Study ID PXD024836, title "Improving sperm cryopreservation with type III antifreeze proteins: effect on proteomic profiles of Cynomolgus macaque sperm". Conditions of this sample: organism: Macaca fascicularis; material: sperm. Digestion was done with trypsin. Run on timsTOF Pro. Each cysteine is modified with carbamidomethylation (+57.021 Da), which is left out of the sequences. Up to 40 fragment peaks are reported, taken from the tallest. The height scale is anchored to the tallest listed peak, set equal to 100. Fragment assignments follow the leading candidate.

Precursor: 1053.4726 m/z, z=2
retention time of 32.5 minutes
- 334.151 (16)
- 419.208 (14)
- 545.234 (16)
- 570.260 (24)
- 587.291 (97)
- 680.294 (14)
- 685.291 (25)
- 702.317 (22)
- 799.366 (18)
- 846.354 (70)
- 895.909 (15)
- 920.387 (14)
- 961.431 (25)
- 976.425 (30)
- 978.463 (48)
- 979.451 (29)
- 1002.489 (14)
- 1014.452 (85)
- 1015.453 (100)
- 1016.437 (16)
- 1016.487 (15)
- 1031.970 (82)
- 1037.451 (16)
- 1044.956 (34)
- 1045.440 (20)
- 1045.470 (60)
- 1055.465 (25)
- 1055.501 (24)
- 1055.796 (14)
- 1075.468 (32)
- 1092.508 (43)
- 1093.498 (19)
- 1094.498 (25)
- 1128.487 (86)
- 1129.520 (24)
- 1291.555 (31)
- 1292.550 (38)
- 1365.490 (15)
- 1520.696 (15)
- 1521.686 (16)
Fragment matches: y9+ (1014.452), y10+ (1128.487), y11+ (1291.555), b5+ (587.291), b6+ (702.317), b8+ (978.463), b9+ (1092.508), b5-NH3+ (570.260), b6-NH3+ (685.291), b8-NH3+ (961.431), b9-NH3+ (1075.468), parent-NH3++ (1044.956), y9+ isotope (1015.453), y11+ isotope (1292.550)
Shortlist:
#1 GVCK(carb)VDLYNPAGQQDQDR	30%
#2 anything else	70%
Precursor neutral mass: 2104.931 Da